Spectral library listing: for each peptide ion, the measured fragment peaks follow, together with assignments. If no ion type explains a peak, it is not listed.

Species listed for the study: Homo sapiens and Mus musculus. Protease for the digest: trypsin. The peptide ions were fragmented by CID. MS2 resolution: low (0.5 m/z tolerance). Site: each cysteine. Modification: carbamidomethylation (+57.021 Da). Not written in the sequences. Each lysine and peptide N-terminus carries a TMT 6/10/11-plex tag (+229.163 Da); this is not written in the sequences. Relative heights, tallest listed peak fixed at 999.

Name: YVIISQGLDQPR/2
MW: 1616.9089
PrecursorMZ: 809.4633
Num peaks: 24
365.15 157 a1
393.29 342 b1
400.16 508 y3
492.20 468 b2
577.46 157 a3
605.22 509 b3
685.30 143 y6
718.44 360 b4
719.45 136 b4+i
787.49 165 b5-H2O
796.20 194 y7-NH3
800.58 462 precursor-H2O^2
900.63 527 y8
933.41 124 b6
1013.40 361 y9
1014.41 210 y9+i
1103.52 125 b8
1126.58 523 y10
1127.42 197 y10+i
1218.56 999 b9
1219.52 288 b9+i
1225.48 383 y11
1226.48 157 y11+i
1346.56 244 b10
Match confidence: 0.99

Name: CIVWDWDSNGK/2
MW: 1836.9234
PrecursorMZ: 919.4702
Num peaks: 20
376.30 167 y1
390.11 260 b1
475.07 113 a2
503.17 198 b2
602.21 540 b3
634.24 761 y4
635.31 146 y4+i
788.28 131 b4
903.49 999 b5
904.54 251 b5+i
935.45 847 y6
936.57 133 y6+i
1050.43 265 y7
1204.43 612 b7
1205.43 142 b7+i
1236.39 380 y8
1237.52 184 y8+i
1291.34 107 b8
1335.37 304 y9
1336.41 154 y9+i
Match confidence: 0.99

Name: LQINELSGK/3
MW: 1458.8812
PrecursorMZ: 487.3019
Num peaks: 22
260.73 26 y3^2
317.29 40 y4^2
376.27 57 y1
377.25 16 y1+i
414.48 171 b5^2
433.30 318 y2
434.36 73 y2+i
471.03 999 b6^2
481.52 887 precursor-H2O^3
502.27 30 y3-H2O
505.75 80 b7-H2O^2 or b7-NH3^2
514.58 967 b7^2
520.28 540 y3
521.38 171 y3+i
534.15 122 b8-H2O^2 or b8-NH3^2
584.35 37 b3
585.42 12 b3+i
633.45 38 y4
634.52 13 y4+i
698.51 28 b4
827.42 198 b5
828.60 114 b5+i
Match confidence: 0.98

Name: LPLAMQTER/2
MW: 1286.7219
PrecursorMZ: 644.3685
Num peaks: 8
315.46 233 a1
343.18 390 b1
727.44 50 a5
735.18 33 y6
755.45 71 b5
883.55 41 b6
945.36 999 y8
1113.51 106 b8
Match confidence: 0.99

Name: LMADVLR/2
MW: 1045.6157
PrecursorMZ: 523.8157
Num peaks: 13
175.09 117 y1
271.06 33 y2-NH3
288.20 17 y2
315.22 33 a1
343.22 65 b1
387.18 703 y3
474.18 38 b2
514.91 53 precursor-H2O^2
545.19 30 b3
573.21 23 y5
660.56 999 b4
704.29 145 y6
759.58 241 b5
Match confidence: 0.99